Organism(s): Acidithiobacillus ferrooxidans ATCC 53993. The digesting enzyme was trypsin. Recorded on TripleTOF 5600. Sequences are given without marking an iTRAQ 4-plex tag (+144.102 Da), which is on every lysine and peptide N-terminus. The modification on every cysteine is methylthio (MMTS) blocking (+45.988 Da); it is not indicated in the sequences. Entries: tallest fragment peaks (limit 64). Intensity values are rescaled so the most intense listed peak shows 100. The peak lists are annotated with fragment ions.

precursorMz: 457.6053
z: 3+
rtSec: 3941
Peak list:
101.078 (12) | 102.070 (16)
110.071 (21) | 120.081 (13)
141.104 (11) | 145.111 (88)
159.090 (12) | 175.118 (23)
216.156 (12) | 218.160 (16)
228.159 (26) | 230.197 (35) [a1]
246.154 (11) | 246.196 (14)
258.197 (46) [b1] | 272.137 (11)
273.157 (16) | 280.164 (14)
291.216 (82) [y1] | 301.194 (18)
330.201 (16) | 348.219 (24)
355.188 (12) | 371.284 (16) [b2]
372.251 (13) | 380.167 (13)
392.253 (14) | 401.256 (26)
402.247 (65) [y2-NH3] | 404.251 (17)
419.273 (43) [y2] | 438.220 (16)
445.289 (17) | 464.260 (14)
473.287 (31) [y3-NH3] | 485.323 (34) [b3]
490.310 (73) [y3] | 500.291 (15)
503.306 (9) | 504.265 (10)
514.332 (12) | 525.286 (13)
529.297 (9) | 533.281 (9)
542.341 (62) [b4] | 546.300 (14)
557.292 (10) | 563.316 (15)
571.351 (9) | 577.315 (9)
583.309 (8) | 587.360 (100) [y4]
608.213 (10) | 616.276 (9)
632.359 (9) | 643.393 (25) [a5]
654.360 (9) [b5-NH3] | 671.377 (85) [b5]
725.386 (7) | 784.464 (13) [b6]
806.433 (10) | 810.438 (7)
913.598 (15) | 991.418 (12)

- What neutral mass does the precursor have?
  The value is 1369.794 Da, the product of (m/z − 1.00728) and 3.

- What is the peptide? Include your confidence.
  IINGEIPAQK (very strong)

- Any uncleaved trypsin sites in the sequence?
  No, none.

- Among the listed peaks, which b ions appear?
  b1, b2, b3, b4, b5 and b6.

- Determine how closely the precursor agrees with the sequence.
  Since the calculated m/z is 457.6130, the error works out to -16.9 ppm.